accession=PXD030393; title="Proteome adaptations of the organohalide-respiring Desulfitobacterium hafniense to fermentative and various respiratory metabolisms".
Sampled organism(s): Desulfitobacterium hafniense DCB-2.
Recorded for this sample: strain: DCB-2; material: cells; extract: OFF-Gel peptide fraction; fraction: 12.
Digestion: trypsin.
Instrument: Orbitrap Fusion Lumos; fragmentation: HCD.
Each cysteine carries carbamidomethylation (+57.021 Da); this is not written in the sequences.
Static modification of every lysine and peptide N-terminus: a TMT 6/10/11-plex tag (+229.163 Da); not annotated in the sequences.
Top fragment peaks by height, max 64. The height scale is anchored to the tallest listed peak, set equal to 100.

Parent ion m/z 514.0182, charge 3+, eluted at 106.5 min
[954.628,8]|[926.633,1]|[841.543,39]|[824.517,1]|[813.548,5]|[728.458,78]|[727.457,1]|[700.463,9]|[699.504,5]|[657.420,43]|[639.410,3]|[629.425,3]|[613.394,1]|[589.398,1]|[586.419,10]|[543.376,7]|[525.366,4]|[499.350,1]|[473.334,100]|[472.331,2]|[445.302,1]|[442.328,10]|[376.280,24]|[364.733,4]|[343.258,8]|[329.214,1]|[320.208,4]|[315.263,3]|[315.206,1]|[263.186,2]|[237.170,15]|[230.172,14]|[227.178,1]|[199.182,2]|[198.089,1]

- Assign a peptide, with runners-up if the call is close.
  IVTNALLLPK
Confidence in the match: 99%

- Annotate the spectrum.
  376.280 is y1; 473.334 is y2; 237.170 is y2++; 586.419 is y3; 699.504 is y4; 343.258 is b1; 442.328 is b2; 543.376 is b3; 657.420 is b4; 728.458 is b5; 841.543 is b6; 954.628 is b7; 525.366 is b3-H2O; 639.410 is b4-H2O; 824.517 is b6-NH3; 315.263 is a1; 629.425 is a4; 700.463 is a5; 813.548 is a6; 926.633 is a7; 199.182 is internal LL-CO; 227.178 is internal LL; 230.172 is tag ion

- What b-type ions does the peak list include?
  b1, b2, b3, b4, b5, b6 and b7.